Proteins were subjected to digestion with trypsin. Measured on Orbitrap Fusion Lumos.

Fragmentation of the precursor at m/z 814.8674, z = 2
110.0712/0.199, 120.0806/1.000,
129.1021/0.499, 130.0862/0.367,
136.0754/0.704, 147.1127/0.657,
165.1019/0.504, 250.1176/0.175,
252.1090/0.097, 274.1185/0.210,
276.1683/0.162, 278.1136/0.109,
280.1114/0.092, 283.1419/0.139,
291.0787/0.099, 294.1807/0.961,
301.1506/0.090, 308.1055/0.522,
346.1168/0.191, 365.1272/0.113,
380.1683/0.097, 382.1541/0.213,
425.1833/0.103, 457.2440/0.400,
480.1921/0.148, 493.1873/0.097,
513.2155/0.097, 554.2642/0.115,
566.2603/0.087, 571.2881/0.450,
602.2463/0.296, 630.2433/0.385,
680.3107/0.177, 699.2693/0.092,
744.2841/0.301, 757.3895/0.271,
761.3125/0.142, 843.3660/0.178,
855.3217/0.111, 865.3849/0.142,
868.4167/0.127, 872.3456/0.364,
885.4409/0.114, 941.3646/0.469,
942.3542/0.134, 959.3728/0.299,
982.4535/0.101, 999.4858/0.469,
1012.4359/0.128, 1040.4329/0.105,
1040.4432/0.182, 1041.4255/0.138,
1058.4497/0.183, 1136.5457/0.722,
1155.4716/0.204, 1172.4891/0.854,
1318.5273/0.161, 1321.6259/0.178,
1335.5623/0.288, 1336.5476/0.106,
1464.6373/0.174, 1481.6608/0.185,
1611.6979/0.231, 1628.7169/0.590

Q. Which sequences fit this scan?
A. FC[+57.0215]GQHNQSVNYFK
Confidence in the match: secure, 99%

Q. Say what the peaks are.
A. 147.1127 [y1], 294.1807 [y2], 457.2440 [y3], 571.2881 [y4], 757.3895 [y6], 885.4409 [y7], 999.4858 [y8], 1136.5457 [y9], 1321.6259 [y11], 1481.6608 [y12], 308.1055 [b2], 365.1272 [b3], 493.1873 [b4], 630.2433 [b5], 744.2841 [b6], 872.3456 [b7], 959.3728 [b8], 480.1921 [b8²⁺], 1058.4497 [b9], 1172.4891 [b10], 1335.5623 [b11], 129.1021 [y1-H2O], 130.0862 [y1-NH3], 276.1683 [y2-H2O], 554.2642 [y4-NH3], 868.4167 [y7-NH3], 982.4535 [y8-NH3], 855.3217 [b7-NH3], 941.3646 [b8-H2O], 942.3542 [b8-NH3], 1040.4329 [b9-H2O], 1041.4255 [b9-NH3], 1155.4716 [b10-NH3], 1318.5273 [b11-NH3], 280.1114 [a2], 602.2463 [a5], 1628.7169 [precursor], 250.1176 [NY-CO internal], 252.1090 [HN internal], 278.1136 [NY internal], 283.1419 [SVN-H2O internal], 301.1506 [SVN internal], 346.1168 [C[+57.0215]GQ internal], 380.1683 [QHN internal], 425.1833 [NYF internal], 110.0712 [imm. H], 120.0806 [imm. F], 136.0754 [imm. Y]

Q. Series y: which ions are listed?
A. y1, y2, y3, y4, y6, y7, y8, y9, y11 and y12.

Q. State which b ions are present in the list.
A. b2, b3, b4, b5, b6, b7, b8, b9, b10 and b11.

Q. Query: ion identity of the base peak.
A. m/z 120.0806 is assigned as imm. F, that is, the immonium ion of phenylalanine.

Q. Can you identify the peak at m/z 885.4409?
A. m/z 885.4409 is due to y7, that is, the last 7 residues (QSVNYFK), charge 1+.